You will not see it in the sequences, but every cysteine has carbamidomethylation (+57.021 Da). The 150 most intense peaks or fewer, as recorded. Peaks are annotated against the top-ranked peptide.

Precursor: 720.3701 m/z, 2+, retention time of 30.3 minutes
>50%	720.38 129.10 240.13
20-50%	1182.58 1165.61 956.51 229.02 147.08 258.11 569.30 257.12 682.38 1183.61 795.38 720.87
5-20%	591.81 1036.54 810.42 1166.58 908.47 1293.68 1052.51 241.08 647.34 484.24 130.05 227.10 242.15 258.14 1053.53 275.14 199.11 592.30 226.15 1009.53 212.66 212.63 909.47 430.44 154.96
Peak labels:
147.08  y1
275.14  y2
956.51  y8
1182.58  y10
591.81  y10(2+)
258.14  b2
484.24  b4
1052.51  b9
1165.61  b10
1293.68  b11
647.34  b11(2+)
130.05  y1-NH3
257.12  y2-H2O
258.11  y2-NH3
240.13  b2-H2O
199.11  internal EP-CO
226.15  internal PK
227.10  internal EP
242.15  internal LQ
682.38  internal PKDEVL
Interpretation: KEPEPKDEVLQQ (prob. 0.90)
Molecular formula: C62H102N16O23
Calculated monoisotopic mass: 1438.7304 Da
Matched intensity: 49%
Bond coverage: 5 of 11
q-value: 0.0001
Source protein: Microtubule-associated protein 1A (MAP1A, P78559)
Species: Homo sapiens
Precursor neutral mass: 1438.726 Da
Residues whose order the peaks leave open: K1-E2, P3-E4, P5-V9

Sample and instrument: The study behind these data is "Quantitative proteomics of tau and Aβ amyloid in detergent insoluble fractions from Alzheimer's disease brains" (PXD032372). The sample was sourced from Homo sapiens. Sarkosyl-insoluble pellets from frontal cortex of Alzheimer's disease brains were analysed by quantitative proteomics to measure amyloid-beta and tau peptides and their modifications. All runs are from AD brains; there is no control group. Experimental condition: material: frontal cortex; clinical group: Alzheimer's disease. Proteins were subjected to digestion with Lys-N. MS instrument: Orbitrap Eclipse | fragmentation: HCD.